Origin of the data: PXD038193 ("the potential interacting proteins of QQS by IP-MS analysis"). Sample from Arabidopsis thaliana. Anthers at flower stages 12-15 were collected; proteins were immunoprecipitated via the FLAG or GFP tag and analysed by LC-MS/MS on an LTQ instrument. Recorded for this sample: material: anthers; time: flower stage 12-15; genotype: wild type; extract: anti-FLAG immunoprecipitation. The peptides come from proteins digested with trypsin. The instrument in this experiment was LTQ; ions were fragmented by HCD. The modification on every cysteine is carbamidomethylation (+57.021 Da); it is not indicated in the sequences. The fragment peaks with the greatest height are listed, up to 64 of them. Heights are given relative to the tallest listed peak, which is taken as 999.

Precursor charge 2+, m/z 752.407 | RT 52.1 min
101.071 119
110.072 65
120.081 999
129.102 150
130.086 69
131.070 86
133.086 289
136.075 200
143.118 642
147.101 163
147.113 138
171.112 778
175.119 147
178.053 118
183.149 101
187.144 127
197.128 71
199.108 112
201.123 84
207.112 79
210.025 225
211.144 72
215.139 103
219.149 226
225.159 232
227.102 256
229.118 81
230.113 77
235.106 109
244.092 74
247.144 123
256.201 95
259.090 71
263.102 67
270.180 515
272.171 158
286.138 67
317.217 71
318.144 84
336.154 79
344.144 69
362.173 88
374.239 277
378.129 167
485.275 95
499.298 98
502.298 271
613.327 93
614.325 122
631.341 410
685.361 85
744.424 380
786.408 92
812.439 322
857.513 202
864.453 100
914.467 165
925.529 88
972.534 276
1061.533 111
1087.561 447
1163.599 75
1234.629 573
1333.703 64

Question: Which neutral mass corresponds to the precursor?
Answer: 1502.799 Da [(m/z − 1.00728) × 2].

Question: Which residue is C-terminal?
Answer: It is lysine (K).

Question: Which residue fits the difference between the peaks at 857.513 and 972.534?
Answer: Observed difference: 115.021. Matching residue: aspartate (D). Residue mass: 115.027.

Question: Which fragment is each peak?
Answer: {"y1": 147.11, "y3": 317.22, "y4": 374.24, "y5": 502.30, "y6": 631.34, "y7": 744.42, "y8": 857.51, "y9": 972.53, "y10": 1087.56, "y11": 1234.63, "y12": 1333.70, "b2": 171.11, "b3": 270.18, "y1-H2O": 129.10, "y1-NH3": 130.09, "y5-NH3": 485.28, "y6-H2O": 613.33, "a2": 143.12, "int(DL-CO)": 201.12, "int(VF-CO)": 219.15, "int(DL)": 229.12, "int(FD-CO)": 235.11, "int(VF)": 247.14, "int(FD)": 263.10, "int(DDL)": 344.14, "int(VFD)": 362.17, "int(FDD)": 378.13, "imm. Q": 101.07, "imm. F": 120.08}

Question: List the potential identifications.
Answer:
1. GLVFDDLLEQGGLK: confident

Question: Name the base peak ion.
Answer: m/z 120.081 is identified as imm. F, representing the immonium ion of phenylalanine.

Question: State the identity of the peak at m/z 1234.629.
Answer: m/z 1234.629: y11, the last 11 residues (FDDLLEQGGLK), charge 1+.